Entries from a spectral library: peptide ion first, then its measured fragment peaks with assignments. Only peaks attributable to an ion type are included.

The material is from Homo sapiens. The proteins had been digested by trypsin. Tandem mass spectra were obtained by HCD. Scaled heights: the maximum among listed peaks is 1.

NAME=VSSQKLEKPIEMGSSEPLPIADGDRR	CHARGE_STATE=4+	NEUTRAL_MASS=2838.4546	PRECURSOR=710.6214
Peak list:
101.071=0.125 [imm(Q)]
159.112=0.206 [a2]
166.114=0.748 [y2²⁺]
175.119=0.151 [y1]
183.149=0.327 [internal PI-CO]
187.108=0.319 [b2]
211.144=0.173 [internal PI]
252.138=0.418 [y4²⁺]
331.220=0.228 [y2]
340.188=0.129 [internal PIE]
450.237=0.237 [y8²⁺]
503.271=0.130 [y4]
555.308=0.540 [y10²⁺]
643.380=0.136 [b6]
647.324=0.243 [y18³⁺]
663.349=0.163 [y12²⁺]
664.093=0.121 [y24⁴⁺]
664.344=0.350 [y24⁴⁺+i]
664.596=0.175 [y24⁴⁺+2i]
690.024=0.125 [y19³⁺]
706.116=0.136 [precursor-H2O⁴⁺]
706.367=0.301 [precursor-NH3⁴⁺]
706.617=0.247 [precursor-NH3⁴⁺+i]
706.861=0.340 [y13²⁺]
735.365=1.000 [y14²⁺]
770.737=0.166 [y21³⁺]
772.420=0.287 [b7]
800.891=0.749 [y15²⁺]
865.409=0.720 [y16²⁺]
882.447=0.149 [y8-NH3]
885.126=0.140 [y24³⁺]
900.516=0.204 [b8]
970.481=0.325 [y18²⁺]
970.982=0.503 [y18²⁺+i]
Reliability: confident

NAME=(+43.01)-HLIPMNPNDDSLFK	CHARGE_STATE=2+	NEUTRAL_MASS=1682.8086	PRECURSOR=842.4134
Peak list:
104.053=0.015 [imm(M)]
110.072=0.148 [imm(H)]
120.081=0.069 [imm(F)]
129.103=0.054 [y1-H2O]
130.087=0.032 [y1-NH3]
147.113=0.048 [y1]
153.077=0.129 [a1]
181.072=0.355 [b1]
201.123=0.019 [internal SL]
266.161=0.055 [a2]
294.156=1.000 [b2]
343.144=0.048 [internal PMN]
379.245=0.075 [a3]
407.240=0.176 [b3]
442.157=0.035 [internal PNDD]
494.298=0.041 [y4]
609.325=0.051 [y5]
669.266=0.023 [internal PMNPND]
935.448=0.150 [y8]
1032.467=0.018 [y9-NH3]
1049.490=0.057 [y9]
1259.579=0.023 [y11-H2O]
1260.564=0.040 [y11-NH3]
1277.585=0.585 [y11]
1503.750=0.023 [y13]
Reliability: confident

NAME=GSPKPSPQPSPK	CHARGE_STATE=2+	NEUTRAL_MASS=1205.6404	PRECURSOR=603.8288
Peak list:
117.065=0.017 [a2]
129.102=0.390 [y1-H2O]
130.086=0.017 [y1-NH3]
145.061=0.019 [b2]
147.113=0.042 [y1]
157.097=0.036 [internal SP-CO]
167.081=0.015 [internal SP-H2O]
185.092=0.036 [internal SP]
224.103=0.082 [b3-H2O]
226.119=0.064 [internal PQ]
226.155=0.815 [y2-H2O]
244.165=0.325 [y2]
313.187=0.032 [y3-H2O]
318.179=0.016 [y6-H2O²⁺]
331.198=0.033 [y3]
352.198=0.083 [b4-H2O]
370.208=0.013 [b4]
410.203=0.109 [internal PSPQ]
410.240=0.072 [y4-H2O]
419.227=0.043 [y8²⁺]
428.250=0.265 [y4]
483.274=0.047 [y9²⁺]
507.256=0.020 [internal PSPQP]
531.801=0.047 [y10²⁺]
536.282=0.021 [b6-H2O]
538.298=0.020 [y5-H2O]
554.293=0.023 [b6]
594.288=0.053 [internal PSPQPS]
594.822=0.113 [precursor-H2O²⁺]
635.351=0.057 [y6-H2O]
653.361=0.224 [y6]
722.383=0.033 [y7-H2O]
740.394=0.073 [y7]
761.395=0.026 [b8-H2O]
779.405=0.073 [b8]
819.435=0.094 [y8-H2O]
837.446=1.000 [y8]
945.477=0.036 [b10-H2O]
963.489=0.030 [b10]
965.541=0.063 [y9]
1062.595=0.034 [y10]
Reliability: confident